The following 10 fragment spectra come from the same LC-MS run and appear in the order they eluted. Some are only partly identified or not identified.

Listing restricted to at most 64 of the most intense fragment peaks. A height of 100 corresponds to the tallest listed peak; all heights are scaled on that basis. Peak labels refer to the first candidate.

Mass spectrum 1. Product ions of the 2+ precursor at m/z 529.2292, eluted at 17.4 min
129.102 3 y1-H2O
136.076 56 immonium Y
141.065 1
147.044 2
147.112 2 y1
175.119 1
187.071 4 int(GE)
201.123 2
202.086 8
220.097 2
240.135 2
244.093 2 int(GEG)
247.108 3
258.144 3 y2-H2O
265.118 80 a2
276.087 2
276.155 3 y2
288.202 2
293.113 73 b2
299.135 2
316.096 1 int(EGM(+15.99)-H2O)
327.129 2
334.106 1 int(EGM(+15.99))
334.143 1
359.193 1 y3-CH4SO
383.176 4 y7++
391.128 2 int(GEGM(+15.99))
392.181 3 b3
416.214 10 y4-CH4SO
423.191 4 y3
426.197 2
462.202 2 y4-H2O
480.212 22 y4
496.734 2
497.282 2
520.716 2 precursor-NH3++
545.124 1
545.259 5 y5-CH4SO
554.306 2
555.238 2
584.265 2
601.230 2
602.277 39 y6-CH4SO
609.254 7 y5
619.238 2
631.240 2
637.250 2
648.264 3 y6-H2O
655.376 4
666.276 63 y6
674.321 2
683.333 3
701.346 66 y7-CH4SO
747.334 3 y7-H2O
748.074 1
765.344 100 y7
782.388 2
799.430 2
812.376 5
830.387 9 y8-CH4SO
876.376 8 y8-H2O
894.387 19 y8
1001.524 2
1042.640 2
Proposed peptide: YEVGEGM(+15.99)EK
ID confidence: secure, 99%
Modified residues: oxidation on M7

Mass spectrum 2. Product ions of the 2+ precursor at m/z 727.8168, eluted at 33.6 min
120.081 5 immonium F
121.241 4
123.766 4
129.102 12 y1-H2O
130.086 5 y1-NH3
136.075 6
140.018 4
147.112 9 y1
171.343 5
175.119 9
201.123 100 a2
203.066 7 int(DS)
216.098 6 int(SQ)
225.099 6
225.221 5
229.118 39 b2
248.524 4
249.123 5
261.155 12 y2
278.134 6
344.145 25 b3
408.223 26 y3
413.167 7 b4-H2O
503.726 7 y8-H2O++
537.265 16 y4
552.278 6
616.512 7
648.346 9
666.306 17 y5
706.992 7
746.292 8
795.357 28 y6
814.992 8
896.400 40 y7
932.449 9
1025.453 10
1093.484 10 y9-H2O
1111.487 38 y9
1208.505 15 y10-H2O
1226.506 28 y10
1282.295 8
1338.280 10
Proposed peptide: DLDSQTEEEFNK
ID confidence: secure, 99%
Modified residues: none

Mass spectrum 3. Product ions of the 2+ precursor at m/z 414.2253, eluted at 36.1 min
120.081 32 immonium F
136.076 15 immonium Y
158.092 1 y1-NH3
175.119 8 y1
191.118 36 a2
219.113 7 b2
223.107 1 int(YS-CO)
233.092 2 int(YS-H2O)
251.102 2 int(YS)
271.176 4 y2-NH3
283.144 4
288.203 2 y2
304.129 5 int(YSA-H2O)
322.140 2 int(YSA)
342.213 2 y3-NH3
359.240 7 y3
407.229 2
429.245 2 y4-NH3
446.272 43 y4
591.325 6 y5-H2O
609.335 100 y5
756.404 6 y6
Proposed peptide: AFYSAIR
ID confidence: secure, 99%
Modified residues: none

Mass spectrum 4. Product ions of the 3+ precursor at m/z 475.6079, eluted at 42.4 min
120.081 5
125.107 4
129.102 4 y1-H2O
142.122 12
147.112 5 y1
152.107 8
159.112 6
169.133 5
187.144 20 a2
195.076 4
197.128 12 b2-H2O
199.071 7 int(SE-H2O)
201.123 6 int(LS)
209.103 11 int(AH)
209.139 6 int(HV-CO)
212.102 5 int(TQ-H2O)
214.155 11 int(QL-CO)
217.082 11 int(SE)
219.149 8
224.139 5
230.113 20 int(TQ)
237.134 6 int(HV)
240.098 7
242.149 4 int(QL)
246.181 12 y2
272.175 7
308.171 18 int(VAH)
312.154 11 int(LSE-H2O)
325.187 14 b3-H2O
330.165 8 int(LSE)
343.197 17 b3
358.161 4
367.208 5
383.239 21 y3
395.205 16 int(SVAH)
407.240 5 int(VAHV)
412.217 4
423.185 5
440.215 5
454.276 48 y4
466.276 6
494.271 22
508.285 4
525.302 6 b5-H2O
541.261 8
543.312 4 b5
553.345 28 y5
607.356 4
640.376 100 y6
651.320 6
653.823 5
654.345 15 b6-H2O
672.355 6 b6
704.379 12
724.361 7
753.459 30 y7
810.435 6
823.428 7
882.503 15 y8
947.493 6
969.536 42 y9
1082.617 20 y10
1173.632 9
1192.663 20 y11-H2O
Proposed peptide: LTQLSEISVAHVK
ID confidence: secure, 99%
Modified residues: none

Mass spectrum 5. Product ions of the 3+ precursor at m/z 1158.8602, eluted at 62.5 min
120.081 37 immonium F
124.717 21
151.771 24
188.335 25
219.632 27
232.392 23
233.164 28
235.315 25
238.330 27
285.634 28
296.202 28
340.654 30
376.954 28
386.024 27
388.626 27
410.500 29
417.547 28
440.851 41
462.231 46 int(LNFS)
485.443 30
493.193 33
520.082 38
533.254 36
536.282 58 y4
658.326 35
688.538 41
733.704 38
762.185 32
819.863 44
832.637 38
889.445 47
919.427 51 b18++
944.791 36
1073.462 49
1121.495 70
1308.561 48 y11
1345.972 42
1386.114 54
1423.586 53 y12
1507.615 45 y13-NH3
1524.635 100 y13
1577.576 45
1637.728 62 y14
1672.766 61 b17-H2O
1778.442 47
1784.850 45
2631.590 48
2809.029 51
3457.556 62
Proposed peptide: ISGGGAVYHDTGNLNFSFITDDDGNSFHNFQK
ID confidence: uncertain, 60%

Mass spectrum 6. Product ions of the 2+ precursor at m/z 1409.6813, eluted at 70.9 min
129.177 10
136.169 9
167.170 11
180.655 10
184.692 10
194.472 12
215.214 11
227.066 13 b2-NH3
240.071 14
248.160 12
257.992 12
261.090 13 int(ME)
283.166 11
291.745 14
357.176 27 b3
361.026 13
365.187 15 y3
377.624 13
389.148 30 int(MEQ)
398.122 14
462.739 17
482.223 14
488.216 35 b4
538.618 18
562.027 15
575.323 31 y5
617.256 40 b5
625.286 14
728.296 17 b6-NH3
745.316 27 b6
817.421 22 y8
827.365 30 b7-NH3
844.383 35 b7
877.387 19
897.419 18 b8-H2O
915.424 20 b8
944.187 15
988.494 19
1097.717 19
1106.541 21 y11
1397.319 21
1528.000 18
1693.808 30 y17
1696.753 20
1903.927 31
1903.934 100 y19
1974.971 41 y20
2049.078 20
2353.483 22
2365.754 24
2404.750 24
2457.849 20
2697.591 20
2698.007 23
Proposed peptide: QDIMEQVAPLGPAYQAGTMAGNPLSMK
ID confidence: probable, 90%
Modified residues: none

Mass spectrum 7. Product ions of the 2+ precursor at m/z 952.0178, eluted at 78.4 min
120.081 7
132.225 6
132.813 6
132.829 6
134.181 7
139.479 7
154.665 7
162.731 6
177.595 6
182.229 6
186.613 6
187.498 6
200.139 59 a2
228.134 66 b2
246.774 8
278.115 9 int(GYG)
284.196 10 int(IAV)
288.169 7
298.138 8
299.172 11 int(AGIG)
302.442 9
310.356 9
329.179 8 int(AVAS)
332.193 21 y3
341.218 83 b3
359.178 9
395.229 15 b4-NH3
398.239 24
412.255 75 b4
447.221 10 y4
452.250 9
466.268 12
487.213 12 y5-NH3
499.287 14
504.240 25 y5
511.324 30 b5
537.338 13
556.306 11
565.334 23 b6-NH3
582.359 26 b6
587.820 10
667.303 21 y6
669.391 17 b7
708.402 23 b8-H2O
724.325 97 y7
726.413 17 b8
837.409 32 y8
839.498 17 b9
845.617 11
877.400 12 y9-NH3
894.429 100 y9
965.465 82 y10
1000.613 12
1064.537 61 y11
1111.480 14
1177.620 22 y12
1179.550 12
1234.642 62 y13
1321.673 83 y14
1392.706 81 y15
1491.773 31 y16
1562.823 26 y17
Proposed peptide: NIIAVASGIVAGIGYGDNAK
ID confidence: secure, 99%
Modified residues: none

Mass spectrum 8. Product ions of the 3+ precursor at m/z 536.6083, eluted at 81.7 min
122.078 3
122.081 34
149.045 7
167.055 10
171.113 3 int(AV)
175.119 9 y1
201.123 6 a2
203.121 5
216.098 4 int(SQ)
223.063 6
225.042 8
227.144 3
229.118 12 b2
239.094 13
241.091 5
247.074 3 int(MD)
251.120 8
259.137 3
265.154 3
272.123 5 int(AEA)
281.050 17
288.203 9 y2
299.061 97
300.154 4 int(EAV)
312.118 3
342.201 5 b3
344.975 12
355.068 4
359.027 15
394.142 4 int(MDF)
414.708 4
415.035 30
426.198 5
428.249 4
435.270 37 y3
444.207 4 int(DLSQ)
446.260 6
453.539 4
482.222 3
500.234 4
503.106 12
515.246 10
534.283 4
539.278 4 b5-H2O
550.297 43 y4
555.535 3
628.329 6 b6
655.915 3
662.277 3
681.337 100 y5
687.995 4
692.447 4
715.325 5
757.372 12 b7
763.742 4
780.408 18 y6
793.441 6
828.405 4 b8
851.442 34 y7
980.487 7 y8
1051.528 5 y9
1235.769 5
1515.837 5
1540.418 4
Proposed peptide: IDLSQAEAVMDFIR
ID confidence: secure, 99%
Modified residues: none

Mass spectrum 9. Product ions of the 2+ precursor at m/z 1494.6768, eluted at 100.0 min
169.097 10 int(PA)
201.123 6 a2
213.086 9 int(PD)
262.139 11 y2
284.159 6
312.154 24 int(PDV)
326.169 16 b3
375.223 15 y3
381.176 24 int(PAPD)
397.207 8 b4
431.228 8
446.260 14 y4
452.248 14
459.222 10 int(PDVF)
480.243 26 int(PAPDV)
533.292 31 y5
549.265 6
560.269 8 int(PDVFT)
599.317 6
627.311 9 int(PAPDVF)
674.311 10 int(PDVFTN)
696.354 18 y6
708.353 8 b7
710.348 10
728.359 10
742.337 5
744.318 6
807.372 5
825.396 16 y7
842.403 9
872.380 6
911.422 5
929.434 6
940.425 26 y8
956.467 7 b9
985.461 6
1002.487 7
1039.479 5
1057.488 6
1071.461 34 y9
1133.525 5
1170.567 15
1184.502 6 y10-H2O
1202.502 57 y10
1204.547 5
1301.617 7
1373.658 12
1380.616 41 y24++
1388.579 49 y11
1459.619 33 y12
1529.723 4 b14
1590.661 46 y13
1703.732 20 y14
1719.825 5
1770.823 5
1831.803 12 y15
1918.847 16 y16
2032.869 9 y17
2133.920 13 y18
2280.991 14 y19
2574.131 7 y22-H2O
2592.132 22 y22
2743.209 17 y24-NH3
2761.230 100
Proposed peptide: DIPAPDVFTNSQIMAWMMDEYSALDK
ID confidence: secure, 99%
Modified residues: none

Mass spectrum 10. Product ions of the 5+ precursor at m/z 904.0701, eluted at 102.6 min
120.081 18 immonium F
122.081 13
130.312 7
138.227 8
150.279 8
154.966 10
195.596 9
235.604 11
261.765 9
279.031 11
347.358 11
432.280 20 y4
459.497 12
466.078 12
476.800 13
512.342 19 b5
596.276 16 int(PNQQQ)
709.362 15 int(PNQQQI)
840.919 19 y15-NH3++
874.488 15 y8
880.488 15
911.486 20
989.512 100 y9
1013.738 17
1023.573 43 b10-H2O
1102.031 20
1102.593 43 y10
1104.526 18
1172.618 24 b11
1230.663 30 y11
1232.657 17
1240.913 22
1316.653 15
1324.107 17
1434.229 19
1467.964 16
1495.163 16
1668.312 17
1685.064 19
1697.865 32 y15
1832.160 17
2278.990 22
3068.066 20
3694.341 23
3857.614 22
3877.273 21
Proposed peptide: LATLIEADTLMILTNVENVFINFNEPNQQQIDDIDVATLK
ID confidence: uncertain, 60%

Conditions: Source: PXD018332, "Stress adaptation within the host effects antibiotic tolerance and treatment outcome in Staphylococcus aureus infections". Sample: Staphylococcus aureus. The study asks how host-mediated stress (acidic pH, neutrophils, murine abscesses) and antibiotic treatment promote antibiotic-tolerant persisters in Staphylococcus aureus. Proteomics of insoluble protein fractions was used to link protein aggregation with dormancy and regrowth. Insoluble protein fraction digested with trypsin by microwave-assisted digestion (60°C, 30 min), dried, dissolved in 0.1% formic acid; nanoAcquity UPLC coupled to Q Exactive, HCD fragmentation. Conditions of this sample: extract: insoluble protein fraction, trypsin digest. Peptides were generated by digestion with trypsin. The mass spectrometer was Q Exactive.